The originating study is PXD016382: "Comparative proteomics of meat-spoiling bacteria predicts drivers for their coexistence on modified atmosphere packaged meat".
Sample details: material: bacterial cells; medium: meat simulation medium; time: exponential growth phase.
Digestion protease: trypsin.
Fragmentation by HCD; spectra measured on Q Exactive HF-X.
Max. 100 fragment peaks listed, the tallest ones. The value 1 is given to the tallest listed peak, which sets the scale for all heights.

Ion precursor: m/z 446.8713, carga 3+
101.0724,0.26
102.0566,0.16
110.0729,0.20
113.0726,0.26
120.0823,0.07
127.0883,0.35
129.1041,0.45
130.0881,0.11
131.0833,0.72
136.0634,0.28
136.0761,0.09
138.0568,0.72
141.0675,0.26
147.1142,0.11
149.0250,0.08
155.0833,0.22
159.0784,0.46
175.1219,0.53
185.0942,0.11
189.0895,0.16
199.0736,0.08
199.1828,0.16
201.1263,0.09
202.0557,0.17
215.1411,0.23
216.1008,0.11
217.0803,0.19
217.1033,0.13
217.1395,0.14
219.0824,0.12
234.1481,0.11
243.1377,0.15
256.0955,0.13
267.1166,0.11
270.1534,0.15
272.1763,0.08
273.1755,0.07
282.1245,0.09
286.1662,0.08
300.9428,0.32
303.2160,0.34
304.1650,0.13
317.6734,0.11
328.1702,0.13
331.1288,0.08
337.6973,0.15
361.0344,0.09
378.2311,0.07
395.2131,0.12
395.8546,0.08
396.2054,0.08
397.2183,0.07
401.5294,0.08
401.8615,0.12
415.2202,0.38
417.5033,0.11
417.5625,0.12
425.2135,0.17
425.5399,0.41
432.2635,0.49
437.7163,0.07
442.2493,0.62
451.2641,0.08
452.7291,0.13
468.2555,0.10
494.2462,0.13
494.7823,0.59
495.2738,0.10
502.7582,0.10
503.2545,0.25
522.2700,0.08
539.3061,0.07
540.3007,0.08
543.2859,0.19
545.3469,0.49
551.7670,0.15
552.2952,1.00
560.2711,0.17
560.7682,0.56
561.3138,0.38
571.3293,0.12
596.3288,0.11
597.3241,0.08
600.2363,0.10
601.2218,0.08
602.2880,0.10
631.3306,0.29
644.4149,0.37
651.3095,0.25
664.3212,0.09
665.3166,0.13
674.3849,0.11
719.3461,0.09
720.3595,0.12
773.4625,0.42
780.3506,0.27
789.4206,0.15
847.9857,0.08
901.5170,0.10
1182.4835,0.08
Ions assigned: {"y1 +R": 175.1219, "y2 +E": 304.1650, "y3 +K": 432.2635, "y4 +E": 561.3138, "y5 +I": 674.3849, "y5²⁺": 337.6973, "y6 +D": 789.4206, "y6²⁺": 395.2131, "y7²⁺ +N[Deamidated]": 452.7291, "y8²⁺ +T": 503.2545, "y9²⁺ +D": 560.7682, "b2 +AM[Oxidation]": 219.0824, "y8-H2O²⁺": 494.2462, "y9-H2O²⁺": 551.7670, "b2-CH4SO": 155.0833, "b6-CH4SO": 601.2218, "precursor-CH4SO³⁺": 425.5399, "imm E": 102.0566}
Proposed sequence: AM[Oxidation]DTN[Deamidated]DIEKER [99%]
Modifications: oxidation on M2 and deamidation on N5
Elemental formula: C52H87N15O24S
Theoretical neutral mass: 1337.5769 Da
Explained intensity: 21%
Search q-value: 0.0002
Observed mass: 1337.592 Da
Stretches of unproven order: A1-M2